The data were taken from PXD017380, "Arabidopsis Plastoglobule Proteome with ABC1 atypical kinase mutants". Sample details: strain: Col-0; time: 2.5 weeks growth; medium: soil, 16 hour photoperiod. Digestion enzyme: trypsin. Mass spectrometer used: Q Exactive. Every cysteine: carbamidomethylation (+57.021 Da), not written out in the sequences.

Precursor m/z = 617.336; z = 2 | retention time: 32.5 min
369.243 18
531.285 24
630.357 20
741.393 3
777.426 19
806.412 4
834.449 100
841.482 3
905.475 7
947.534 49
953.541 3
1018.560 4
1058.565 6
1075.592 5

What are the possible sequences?
SAQLGFVGEVAR
How sure: 0.99

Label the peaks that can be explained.
y5 at 531.29 | y6 at 630.36 | y7 at 777.43 | y8 at 834.45 | y9 at 947.53 | y10 at 1075.59 | y10-NH3 at 1058.57

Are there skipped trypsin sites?
Zero missed sites.